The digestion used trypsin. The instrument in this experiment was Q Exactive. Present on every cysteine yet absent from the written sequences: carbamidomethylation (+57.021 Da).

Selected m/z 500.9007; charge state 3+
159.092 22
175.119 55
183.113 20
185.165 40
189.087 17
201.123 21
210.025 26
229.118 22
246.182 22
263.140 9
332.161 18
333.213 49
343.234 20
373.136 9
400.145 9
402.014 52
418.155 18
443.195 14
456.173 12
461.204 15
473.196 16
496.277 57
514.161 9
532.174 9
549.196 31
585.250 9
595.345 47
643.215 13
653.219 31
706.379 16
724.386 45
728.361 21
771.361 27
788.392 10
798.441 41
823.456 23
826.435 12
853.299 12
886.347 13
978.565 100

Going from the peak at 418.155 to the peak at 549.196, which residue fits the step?
The two peaks differ by 131.041; this matches methionine (M), residue mass 131.040.

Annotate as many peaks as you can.
246.182 -> y2; 333.213 -> y3; 496.277 -> y4; 595.345 -> y5; 724.386 -> y6; 823.456 -> y7; 189.087 -> b2; 418.155 -> b4; 549.196 -> b5; 706.379 -> y6-H2O; 400.145 -> b4-H2O; 532.174 -> b5-NH3

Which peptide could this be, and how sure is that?
STDNMEVEVYSVK, 0.99

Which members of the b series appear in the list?
b2, b4 and b5.

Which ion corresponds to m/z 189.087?
At m/z 189.087 the ion is b2, which denotes the first 2 residues (ST), charge 1+.

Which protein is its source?
Inter-alpha-trypsin inhibitor heavy chain H3 (LOC106565822, A0A1S3LD30), residues 47 to 59.